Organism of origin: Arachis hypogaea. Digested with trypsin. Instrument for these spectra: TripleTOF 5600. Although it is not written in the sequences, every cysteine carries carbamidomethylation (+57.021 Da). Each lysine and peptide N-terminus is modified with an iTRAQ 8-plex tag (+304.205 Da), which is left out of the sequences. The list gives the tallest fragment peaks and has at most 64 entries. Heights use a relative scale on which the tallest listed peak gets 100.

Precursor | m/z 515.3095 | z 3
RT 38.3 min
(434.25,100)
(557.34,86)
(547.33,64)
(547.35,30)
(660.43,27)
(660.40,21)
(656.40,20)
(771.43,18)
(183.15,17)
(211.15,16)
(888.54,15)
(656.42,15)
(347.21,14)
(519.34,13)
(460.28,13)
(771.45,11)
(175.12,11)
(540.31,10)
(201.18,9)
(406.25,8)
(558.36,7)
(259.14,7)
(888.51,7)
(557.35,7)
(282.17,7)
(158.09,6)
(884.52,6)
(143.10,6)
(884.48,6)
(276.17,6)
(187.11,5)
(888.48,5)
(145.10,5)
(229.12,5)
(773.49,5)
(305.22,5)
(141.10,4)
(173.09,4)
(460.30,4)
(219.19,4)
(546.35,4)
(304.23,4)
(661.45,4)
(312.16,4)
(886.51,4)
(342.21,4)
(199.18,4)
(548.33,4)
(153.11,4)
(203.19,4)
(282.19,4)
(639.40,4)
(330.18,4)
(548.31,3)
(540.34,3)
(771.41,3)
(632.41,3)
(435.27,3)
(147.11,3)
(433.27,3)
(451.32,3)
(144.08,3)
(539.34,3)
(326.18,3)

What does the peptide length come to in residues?
Residue count: 11.

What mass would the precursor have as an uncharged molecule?
1542.907 Da, the result of (m/z minus 1.00728) times 3.

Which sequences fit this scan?
EIIIDVPLATR
Reliability: very strong
Other candidates: none

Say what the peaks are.
  158.09 y1-17
  175.12 y1
  211.15 int. PL
  259.14 y2-17
  276.17 y2
  330.18 y3-17
  347.21 y3
  406.25 a1
  434.25 b1
  460.28 y4
  519.34 a2
  539.34 y5-18
  540.31 y5-17
  547.33 b2
  557.34 y5
  656.40 y6
  660.43 b3
  771.43 y7
  773.49 b4
  884.52 y8
  888.54 b5

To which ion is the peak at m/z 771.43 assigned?
mz=771.43; ion=y7; description=the last 7 residues (DVPLATR), charge 1+

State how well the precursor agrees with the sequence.
Computed m/z 515.3169, giving -14.3 ppm error.

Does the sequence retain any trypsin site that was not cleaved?
Zero.

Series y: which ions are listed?
y1, y2, y3, y4, y5, y6, y7 and y8.